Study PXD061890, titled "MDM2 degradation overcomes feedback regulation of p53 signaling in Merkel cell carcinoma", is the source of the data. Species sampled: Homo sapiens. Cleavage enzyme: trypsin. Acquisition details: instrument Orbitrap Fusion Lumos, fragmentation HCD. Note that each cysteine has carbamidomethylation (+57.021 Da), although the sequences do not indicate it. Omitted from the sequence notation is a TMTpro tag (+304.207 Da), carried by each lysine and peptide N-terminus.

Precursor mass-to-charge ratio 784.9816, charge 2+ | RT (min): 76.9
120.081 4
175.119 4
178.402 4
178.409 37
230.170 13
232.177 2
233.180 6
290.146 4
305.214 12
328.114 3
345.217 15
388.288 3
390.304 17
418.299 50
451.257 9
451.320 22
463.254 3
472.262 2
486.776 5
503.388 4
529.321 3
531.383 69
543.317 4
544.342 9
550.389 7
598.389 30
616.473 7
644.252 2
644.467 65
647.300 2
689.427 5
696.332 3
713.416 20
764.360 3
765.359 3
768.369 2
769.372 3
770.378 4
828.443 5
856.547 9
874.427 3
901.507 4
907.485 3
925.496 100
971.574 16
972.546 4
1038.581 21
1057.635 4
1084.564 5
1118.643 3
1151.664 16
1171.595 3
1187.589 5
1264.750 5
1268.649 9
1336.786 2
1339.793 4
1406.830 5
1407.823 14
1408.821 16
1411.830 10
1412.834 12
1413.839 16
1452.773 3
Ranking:
1. LLLPDDFK | fair, 80%
2. LLIPDDFK | speculative, 20%
Neutral mass: 1567.949 Da
Annotation for the first candidate:
ion	m/z
y1	451.320
y2	598.389
y3	713.416
y4	828.443
y5	925.496
y5++	463.254
y6	1038.581
y7	1151.664
b1	418.299
b2	531.383
b3	644.467
b5	856.547
b6	971.574
b7	1118.643
y5-H2O	907.485
a1	390.304
a2	503.388
a3	616.473
int PDD	328.114
immonium F	120.081
intact tag	305.214